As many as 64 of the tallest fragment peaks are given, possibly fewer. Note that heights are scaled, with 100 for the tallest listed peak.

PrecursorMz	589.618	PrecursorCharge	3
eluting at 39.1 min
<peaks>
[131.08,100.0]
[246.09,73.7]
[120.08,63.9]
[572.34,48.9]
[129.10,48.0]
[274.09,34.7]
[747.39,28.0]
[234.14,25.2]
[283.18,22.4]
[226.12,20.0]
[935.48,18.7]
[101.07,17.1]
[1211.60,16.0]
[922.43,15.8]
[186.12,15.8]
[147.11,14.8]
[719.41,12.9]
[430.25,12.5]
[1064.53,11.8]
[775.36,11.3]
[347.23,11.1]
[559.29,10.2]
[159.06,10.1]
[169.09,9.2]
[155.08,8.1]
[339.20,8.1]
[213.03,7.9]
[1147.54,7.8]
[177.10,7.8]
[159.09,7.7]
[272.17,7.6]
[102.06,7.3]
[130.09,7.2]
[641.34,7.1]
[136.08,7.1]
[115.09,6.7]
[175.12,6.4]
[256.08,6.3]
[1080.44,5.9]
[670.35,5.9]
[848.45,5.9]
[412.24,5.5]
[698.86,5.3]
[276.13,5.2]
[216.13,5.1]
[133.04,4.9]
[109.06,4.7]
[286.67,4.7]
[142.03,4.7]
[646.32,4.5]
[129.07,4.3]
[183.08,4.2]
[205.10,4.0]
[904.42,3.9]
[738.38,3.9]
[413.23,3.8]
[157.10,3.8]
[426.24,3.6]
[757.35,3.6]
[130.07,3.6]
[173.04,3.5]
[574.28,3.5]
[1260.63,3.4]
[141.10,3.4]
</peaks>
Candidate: (+26)-SC(cam)PGKFESEFPQISK, fairly confident
Mods: an acetaldehyde adduct on the N-terminus and carbamidomethylation on C2
Calculated monoisotopic mass: 1765.8345 Da
Explained intensity: 68%
Order not fixed by the main ion series: S1-C2, P11-Q12
Assigned peaks:
  246.09 a2
  120.08 immonium F
  572.34 y5
  129.10 y1-H2O
  274.09 b2
  747.39 y13(2+)
  234.14 y2
  283.18 internal PGK
  226.12 internal PQ
  935.48 y8
  101.07 immonium Q
  1211.60 y10
  186.12 internal GK
  147.11 y1
  719.41 y6
  430.25 internal PGKF
  1064.53 y9
  347.23 y3
  559.29 internal PGKFE
  155.08 internal PG
  339.20 internal PQI
  102.06 immonium E
  130.09 y1-NH3
  256.08 b2-H2O
  670.35 y11(2+)
  848.45 y7
  698.86 y12(2+)
  216.13 y2-H2O
  133.04 immonium C(cam)
  109.06 y2-NH3(2+)
  286.67 y5(2+)
  646.32 internal PGKFES
  738.38 y13-H2O(2+)
  426.24 internal PQIS

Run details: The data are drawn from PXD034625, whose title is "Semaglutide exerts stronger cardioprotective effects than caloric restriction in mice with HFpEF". Species sampled: Mus musculus. The digesting enzyme was trypsin. Fragmented using HCD.